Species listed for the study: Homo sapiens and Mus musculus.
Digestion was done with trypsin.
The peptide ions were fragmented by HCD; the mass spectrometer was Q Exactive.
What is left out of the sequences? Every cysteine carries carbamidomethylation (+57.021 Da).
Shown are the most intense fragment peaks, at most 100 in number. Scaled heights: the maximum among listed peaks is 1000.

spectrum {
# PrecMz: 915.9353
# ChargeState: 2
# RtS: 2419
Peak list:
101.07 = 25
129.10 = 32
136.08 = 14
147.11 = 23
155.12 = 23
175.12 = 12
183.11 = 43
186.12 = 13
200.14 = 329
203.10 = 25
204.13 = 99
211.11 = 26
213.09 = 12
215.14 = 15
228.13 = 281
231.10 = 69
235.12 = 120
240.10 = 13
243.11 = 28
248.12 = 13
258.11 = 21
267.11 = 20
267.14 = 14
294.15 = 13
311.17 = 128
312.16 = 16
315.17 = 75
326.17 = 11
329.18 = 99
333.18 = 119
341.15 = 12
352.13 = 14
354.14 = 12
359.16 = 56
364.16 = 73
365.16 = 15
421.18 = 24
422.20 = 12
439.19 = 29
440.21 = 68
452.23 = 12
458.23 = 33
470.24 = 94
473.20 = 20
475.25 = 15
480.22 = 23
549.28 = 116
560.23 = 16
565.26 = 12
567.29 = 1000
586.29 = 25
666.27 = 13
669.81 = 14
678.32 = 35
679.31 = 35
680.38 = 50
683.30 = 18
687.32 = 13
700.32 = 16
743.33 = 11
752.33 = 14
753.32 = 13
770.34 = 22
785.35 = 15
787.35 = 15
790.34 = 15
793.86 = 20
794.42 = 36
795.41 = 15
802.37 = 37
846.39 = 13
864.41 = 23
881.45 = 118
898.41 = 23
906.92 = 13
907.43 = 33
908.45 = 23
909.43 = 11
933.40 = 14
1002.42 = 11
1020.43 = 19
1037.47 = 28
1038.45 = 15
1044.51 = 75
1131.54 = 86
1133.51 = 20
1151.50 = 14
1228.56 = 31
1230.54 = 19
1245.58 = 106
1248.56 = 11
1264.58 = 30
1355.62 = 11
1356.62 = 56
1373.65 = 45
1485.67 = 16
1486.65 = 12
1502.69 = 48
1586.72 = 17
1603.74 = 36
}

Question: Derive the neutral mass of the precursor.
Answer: Evaluating 2 × (m/z − 1.00728) gives 1829.856 Da.

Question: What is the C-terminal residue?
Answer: K = lysine.

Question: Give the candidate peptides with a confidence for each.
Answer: NLTEQNSYSNIPHEGK
P(correct): 99%

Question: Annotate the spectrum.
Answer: {"y1": 147.11, "y2": 204.13, "y3": 333.18, "y4": 470.24, "y5": 567.29, "y6": 680.38, "y7": 794.42, "y8": 881.45, "y9": 1044.51, "y10": 1131.54, "y11": 1245.58, "y12": 1373.65, "y13": 1502.69, "y14": 1603.74, "y14^2": 802.37, "b2": 228.13, "b3": 329.18, "b4": 458.23, "b6": 700.32, "b7": 787.35, "b10": 1151.50, "b11": 1264.58, "y1-H2O": 129.10, "y2-H2O": 186.12, "y3-H2O": 315.17, "y4-H2O": 452.23, "y5-H2O": 549.28, "y8-NH3": 864.41, "y11-NH3": 1228.56, "y12-NH3": 1356.62, "y12-H2O^2": 678.32, "y13-NH3": 1485.67, "y13-NH3^2": 743.33, "y14-NH3": 1586.72, "y14-NH3^2": 793.86, "b2-NH3": 211.11, "b3-H2O": 311.17, "b3-NH3": 312.16, "b4-H2O": 440.21, "b6-NH3": 683.30, "b7-NH3": 770.34, "b8-NH3": 933.40, "b9-NH3": 1020.43, "a2": 200.14, "parent-NH3^2": 907.43, "internal-TE-CO": 203.10, "internal-TE-H2O": 213.09, "internal-LT": 215.14, "internal-TE": 231.10, "internal-PH": 235.12, "internal-EQ-H2O": 240.10, "internal-QN": 243.11, "internal-EQ": 258.11, "internal-HE": 267.11, "internal-TEQ-H2O": 341.15, "internal-TEQ": 359.16, "internal-PHE": 364.16, "internal-PHEG": 421.18, "internal-TEQN": 473.20, "immonium Q": 101.07, "immonium Y": 136.08}

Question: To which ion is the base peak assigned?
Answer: m/z 567.29 is labelled y5, which refers to the last 5 residues (PHEGK), charge 1+.

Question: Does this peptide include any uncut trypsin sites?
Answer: There are none.

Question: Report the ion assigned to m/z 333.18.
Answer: The peak at m/z 333.18 is assigned to y3, which represents the last 3 residues (EGK), charge 1+.